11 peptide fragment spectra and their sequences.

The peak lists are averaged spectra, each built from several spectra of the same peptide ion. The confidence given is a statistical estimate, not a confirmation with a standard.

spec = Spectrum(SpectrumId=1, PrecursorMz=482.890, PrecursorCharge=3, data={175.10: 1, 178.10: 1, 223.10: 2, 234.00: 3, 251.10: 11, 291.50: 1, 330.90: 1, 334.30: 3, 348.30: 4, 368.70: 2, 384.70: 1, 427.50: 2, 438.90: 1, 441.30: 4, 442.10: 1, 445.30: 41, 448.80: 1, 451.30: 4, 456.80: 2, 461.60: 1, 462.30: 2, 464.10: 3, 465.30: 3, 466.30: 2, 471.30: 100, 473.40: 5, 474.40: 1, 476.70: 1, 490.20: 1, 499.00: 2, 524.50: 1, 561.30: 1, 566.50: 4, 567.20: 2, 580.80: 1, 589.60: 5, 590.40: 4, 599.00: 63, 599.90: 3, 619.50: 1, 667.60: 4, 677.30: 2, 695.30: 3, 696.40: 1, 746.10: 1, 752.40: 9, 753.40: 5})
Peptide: LHGSYHWDFER
Certainty: 99%
Other candidates: none
Peaks accounted for: 251.10: b2 | 348.30: b6^2+ | 441.30: b7^2+ | 445.30: y6^2+ | 451.30: y3 | 566.50: y4 | 599.00: y9^2+ | 667.60: y10^2+ | 695.30: b6 | 696.40: b6 isotope | 752.40: y5 | 753.40: y5 isotope

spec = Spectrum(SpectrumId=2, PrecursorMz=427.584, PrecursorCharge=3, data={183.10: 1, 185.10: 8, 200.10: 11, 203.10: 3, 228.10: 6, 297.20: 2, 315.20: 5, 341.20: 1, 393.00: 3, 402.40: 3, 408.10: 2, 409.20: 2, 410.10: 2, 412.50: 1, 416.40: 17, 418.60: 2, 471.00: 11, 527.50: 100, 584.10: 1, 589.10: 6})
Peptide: NILPLHFGLEK
Certainty: 99%
Other candidates: none
Peaks accounted for: 200.10: a2 | 228.10: b2 | 409.20: b7-H2O^2+ | 471.00: y8^2+ | 527.50: y9^2+

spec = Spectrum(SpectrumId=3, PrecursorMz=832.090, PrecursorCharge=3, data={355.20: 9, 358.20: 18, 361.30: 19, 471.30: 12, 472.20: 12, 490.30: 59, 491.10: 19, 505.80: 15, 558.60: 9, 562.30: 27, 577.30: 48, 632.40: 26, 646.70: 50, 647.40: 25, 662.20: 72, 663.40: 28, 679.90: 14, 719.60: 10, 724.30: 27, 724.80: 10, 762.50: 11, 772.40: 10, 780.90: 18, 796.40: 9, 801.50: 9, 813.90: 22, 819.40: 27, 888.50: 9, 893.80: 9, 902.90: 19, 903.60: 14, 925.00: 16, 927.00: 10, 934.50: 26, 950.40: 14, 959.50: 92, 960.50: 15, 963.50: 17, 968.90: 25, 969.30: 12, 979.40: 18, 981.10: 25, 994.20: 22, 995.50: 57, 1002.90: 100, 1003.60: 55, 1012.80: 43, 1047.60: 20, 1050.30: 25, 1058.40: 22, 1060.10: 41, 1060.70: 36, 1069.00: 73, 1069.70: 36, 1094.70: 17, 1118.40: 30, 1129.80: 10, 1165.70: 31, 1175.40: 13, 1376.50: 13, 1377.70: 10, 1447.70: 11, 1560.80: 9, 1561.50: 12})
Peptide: NSGVLSPNTELTYAIDELSETLK
Certainty: 90%
Other candidates: none
Peaks accounted for: 358.20: b4 | 361.30: y3 | 471.30: b5 | 490.30: y4 | 491.10: y4 isotope | 577.30: y5 | 632.40: y11-H2O^2+ | 679.90: b13-H2O^2+ | 724.30: b14^2+ | 780.90: b15^2+ | 801.50: y7-H2O | 819.40: y7 | 902.90: b17^2+ | 934.50: y8 | 959.50: b18^2+ | 968.90: y17^2+ | 994.20: b19-H2O^2+ | 1002.90: b19^2+ | 1012.80: y18^2+ | 1047.60: y9 | 1060.10: y19-H2O^2+ | 1069.00: y19^2+ | 1165.70: b22-H2O^2+ | 1447.70: b14 | 1560.80: b15

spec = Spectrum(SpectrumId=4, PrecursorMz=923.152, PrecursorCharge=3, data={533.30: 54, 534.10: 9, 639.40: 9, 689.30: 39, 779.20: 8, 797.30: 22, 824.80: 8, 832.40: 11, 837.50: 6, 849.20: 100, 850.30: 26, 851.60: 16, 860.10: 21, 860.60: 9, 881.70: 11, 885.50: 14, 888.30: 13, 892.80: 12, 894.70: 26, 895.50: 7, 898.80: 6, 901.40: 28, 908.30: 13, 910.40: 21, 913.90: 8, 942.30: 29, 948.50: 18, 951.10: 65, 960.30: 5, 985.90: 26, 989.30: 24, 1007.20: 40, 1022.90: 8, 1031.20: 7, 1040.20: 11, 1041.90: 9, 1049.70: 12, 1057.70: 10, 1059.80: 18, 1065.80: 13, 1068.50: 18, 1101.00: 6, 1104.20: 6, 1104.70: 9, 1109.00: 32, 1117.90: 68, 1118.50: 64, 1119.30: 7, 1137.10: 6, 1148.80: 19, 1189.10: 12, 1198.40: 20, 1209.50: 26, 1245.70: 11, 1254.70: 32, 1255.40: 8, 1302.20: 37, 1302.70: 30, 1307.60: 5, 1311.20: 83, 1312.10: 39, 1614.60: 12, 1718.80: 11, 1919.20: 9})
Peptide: SQFFEGTPIPTTLSLVTVC[Carbamidomethyl]GVC[Carbamidomethyl]ILK
Certainty: 90%
Other candidates: none
Peaks accounted for: 533.30: y4 | 639.40: b5 | 689.30: y6 | 779.20: b7-H2O | 797.30: b7 | 832.40: y15^2+ or y7-NH3 | 849.20: y7 | 850.30: y7 isotope | 860.10: b16^2+ | 901.40: b17-H2O^2+ | 910.40: b17^2+ | 948.50: y8 | 951.10: b18-H2O^2+ | 960.30: b18^2+ | 985.90: y18^2+ | 989.30: b9-H2O | 1007.20: b9 | 1031.20: b19-H2O^2+ | 1040.20: b19^2+ | 1049.70: y9 | 1068.50: b20^2+ | 1104.70: b10 | 1109.00: b21-H2O^2+ | 1117.90: b21^2+ | 1148.80: y10 | 1189.10: b22-H2O^2+ | 1198.40: b22^2+ | 1245.70: b23-H2O^2+ | 1254.70: b23^2+ | 1302.20: b24-H2O^2+ | 1311.20: b24^2+ | 1718.80: b16 | 1919.20: b18

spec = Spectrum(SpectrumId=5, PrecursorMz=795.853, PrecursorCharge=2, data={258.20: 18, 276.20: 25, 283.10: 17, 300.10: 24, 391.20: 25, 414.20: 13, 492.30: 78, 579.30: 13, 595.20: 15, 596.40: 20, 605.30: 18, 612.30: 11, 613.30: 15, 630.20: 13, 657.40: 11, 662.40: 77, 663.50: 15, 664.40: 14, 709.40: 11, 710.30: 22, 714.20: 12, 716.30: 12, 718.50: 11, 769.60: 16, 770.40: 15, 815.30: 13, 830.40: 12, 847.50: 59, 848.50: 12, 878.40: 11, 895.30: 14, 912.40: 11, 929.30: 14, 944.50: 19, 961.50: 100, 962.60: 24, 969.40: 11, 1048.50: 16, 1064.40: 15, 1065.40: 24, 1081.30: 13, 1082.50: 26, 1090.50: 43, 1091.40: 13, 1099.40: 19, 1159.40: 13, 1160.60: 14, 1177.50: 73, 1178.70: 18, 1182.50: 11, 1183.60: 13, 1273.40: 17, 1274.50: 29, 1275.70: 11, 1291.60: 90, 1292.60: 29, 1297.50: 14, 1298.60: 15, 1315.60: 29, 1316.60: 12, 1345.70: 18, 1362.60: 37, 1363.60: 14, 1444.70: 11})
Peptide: NNANSENANGLTDEK
Certainty: 99%
Other candidates: none
Peaks accounted for: 258.20: y2-H2O | 276.20: y2 | 283.10: b3-NH3 | 300.10: b3 | 391.20: y3 | 414.20: b4 | 492.30: y4 | 605.30: y5 | 612.30: b6-H2O | 613.30: b6-NH3 | 630.20: b6 | 662.40: y6 | 663.50: y6 isotope | 716.30: a7 | 815.30: b8 | 830.40: y8-NH3 | 847.50: y8 | 848.50: y8 isotope | 912.40: b9-NH3 | 929.30: b9 | 944.50: y9-NH3 | 961.50: y9 | 962.60: y9 isotope | 969.40: b10-NH3 | 1082.50: b11-NH3 | 1090.50: y10 | 1091.40: y10 isotope | 1099.40: b11 | 1177.50: y11 | 1178.70: y11 isotope | 1182.50: b12-H2O | 1183.60: b12-NH3 | 1291.60: y12 | 1292.60: y12 isotope | 1297.50: b13-H2O | 1298.60: b13-NH3 | 1315.60: b13 | 1316.60: b13 isotope | 1362.60: y13 | 1363.60: y13 isotope | 1444.70: b14

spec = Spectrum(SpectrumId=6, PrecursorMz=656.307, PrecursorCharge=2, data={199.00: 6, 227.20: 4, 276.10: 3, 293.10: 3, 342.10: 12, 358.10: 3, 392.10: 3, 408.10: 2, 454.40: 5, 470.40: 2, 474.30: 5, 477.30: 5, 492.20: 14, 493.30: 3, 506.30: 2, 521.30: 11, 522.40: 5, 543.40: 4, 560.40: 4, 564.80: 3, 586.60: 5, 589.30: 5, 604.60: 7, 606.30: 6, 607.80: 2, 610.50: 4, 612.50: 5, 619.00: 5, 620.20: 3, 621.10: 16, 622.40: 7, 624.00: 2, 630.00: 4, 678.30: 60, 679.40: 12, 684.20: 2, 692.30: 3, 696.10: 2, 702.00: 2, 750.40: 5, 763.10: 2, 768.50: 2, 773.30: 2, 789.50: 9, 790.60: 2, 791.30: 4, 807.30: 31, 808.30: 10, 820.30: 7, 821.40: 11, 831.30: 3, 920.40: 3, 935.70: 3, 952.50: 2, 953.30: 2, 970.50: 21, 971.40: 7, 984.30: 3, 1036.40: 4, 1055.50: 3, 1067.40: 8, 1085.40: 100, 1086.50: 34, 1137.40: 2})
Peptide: LIDYEGEDTTR
Certainty: 99%
Other candidates: none
Peaks accounted for: 227.20: b2 | 276.10: y2 | 342.10: b3 | 477.30: a4 | 492.20: y4 | 493.30: y4 isotope | 606.30: a5 | 621.10: y5 | 678.30: y6 | 679.40: y6 isotope | 807.30: y7 | 808.30: y7 isotope | 820.30: b7 | 970.50: y8 | 971.40: y8 isotope | 1036.40: b9 | 1067.40: y9-H2O | 1085.40: y9 | 1086.50: y9 isotope | 1137.40: b10

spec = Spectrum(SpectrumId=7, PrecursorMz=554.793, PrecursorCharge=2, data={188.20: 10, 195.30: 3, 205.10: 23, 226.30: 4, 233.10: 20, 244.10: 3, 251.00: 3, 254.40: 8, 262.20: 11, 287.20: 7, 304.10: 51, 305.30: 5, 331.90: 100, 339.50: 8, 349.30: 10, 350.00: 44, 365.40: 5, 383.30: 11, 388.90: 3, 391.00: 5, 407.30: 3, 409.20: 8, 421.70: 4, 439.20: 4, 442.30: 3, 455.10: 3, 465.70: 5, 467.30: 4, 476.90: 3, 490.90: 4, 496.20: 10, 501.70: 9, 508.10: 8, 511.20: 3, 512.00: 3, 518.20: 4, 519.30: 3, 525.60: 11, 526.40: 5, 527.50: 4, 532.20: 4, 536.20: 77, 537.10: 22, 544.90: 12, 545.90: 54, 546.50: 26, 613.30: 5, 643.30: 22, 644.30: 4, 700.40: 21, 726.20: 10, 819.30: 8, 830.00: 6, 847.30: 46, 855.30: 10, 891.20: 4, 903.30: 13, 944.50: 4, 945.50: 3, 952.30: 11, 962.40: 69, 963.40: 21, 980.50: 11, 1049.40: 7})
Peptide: RPELFGFDK
Certainty: 99%
Other candidates: none
Peaks accounted for: 244.10: y2-H2O | 262.20: y2 | 383.30: b3 | 409.20: y3 | 476.90: y8^2+ | 496.20: b4 | 545.90: precursor-H2O^2+ | 613.30: y5 | 643.30: b5 | 644.30: b5 isotope | 700.40: b6 | 726.20: y6 | 819.30: a7 | 847.30: b7 | 855.30: y7 | 944.50: b8-H2O | 952.30: y8 | 962.40: b8 | 963.40: b8 isotope

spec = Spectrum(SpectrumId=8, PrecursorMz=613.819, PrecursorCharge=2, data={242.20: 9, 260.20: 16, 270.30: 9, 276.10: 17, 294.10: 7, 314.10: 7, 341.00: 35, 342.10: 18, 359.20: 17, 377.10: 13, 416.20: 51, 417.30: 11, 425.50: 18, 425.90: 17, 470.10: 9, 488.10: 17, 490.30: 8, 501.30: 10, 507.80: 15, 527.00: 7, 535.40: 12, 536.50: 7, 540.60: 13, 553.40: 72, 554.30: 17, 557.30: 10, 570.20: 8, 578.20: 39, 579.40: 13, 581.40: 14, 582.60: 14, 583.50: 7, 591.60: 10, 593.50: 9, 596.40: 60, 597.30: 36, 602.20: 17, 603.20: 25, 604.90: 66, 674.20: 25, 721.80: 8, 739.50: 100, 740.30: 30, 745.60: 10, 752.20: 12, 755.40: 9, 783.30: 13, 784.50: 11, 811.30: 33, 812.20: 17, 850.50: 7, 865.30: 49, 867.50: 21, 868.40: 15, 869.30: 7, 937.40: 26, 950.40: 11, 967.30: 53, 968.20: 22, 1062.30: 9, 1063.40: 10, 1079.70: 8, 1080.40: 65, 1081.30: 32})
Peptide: Q[Gln->pyro-Glu]TFQWHGVLK
Certainty: 99%
Other candidates: none
Peaks accounted for: 242.20: y2-H2O | 260.20: y2 | 359.20: y3 | 416.20: y4 | 417.30: y4 isotope | 470.10: b4-H2O | 488.10: b4 | 507.80: y8^2+ | 553.40: y5 | 554.30: y5 isotope | 604.90: precursor-H2O^2+ | 674.20: b5 | 739.50: y6 | 783.30: a6 | 811.30: b6 | 812.20: b6 isotope | 850.50: y7-NH3 | 867.50: y7 | 950.40: b8-NH3 | 967.30: b8 | 968.20: b8 isotope | 1063.40: b9-NH3 | 1080.40: b9 | 1081.30: b9 isotope

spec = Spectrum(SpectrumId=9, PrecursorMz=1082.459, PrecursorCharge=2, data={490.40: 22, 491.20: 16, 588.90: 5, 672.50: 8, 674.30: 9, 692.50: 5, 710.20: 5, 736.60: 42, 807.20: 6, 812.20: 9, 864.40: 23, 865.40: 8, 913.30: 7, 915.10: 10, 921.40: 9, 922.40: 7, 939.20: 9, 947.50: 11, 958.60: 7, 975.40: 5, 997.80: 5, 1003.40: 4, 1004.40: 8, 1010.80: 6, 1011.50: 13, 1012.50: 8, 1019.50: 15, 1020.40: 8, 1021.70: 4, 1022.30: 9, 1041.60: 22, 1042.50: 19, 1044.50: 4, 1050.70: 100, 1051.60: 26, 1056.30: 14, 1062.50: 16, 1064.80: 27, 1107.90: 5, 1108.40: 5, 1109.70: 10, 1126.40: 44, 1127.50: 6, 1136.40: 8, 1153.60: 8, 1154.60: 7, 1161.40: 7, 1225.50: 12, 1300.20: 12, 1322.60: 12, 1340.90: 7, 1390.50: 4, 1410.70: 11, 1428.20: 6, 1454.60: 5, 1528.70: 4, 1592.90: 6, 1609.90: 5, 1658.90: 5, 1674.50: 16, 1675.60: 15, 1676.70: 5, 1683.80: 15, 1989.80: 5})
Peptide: LGM[Oxidation]YTQNDVDM[Oxidation]GAM[Oxidation]VSNNR
Certainty: 99%
Other candidates: none
Peaks accounted for: 490.40: y4 | 692.50: b6-H2O | 710.20: b6 | 736.60: y6 | 864.40: y8 | 865.40: y8 isotope | 915.10: y16-H2O^2+ | 921.40: b8-H2O | 939.20: b8 | 1011.50: y9 | 1012.50: y9 isotope | 1108.40: y10-H2O | 1126.40: y10 | 1127.50: y10 isotope | 1136.40: b10-NH3 | 1153.60: b10 | 1154.60: b10 isotope | 1225.50: y11 | 1322.60: y12-H2O | 1410.70: b13-H2O | 1454.60: y13 | 1674.50: b15 | 1675.60: b15 isotope | 1683.80: y15 | 1989.80: b18

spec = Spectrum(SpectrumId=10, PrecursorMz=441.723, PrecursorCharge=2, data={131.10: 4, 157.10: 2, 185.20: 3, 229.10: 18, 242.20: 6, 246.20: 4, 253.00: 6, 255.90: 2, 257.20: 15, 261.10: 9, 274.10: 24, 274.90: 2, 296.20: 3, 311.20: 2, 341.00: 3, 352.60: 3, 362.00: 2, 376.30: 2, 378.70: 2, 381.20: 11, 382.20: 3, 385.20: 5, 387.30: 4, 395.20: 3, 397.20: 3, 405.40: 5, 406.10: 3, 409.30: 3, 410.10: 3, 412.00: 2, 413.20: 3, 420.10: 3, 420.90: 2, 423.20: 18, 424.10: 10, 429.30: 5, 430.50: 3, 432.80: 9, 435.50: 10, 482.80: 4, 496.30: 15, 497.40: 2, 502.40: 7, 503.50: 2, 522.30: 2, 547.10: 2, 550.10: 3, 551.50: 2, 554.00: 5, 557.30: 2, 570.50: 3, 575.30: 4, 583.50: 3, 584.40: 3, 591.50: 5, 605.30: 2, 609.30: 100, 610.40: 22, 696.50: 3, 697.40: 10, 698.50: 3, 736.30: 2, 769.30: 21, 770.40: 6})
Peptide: LC[Carbamidomethyl]LDSFK
Certainty: 99%
Other candidates: none
Peaks accounted for: 246.20: a2 | 274.10: b2 | 381.20: y3 | 382.20: y3 isotope | 387.30: b3 | 432.80: precursor-H2O^2+ | 496.30: y4 | 497.40: y4 isotope | 609.30: y5 | 610.40: y5 isotope | 736.30: b6 | 769.30: y6 | 770.40: y6 isotope

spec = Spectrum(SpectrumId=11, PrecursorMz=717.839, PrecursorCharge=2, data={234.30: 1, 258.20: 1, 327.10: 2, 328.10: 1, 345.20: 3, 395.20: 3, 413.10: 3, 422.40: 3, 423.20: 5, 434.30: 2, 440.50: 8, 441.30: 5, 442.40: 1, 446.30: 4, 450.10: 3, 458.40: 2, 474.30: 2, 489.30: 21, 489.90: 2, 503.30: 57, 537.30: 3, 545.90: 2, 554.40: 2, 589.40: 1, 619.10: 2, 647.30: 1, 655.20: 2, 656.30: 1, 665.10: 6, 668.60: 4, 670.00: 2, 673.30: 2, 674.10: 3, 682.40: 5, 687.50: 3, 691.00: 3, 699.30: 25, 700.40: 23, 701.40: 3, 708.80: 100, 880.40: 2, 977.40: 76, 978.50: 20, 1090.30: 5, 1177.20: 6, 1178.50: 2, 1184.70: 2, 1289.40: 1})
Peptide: QESLPSQQSSESK
Certainty: 99%
Other candidates: none
Peaks accounted for: 440.50: y8^2+ | 450.10: y4 | 489.30: y9^2+ | 545.90: y10^2+ | 665.10: y6 | 708.80: precursor-H2O^2+ | 977.40: y9 | 978.50: y9 isotope | 1090.30: y10

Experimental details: Organism: Schizosaccharomyces pombe. Fragmentation type: CID. Fragment masses are of low resolution, good to about 0.5 m/z.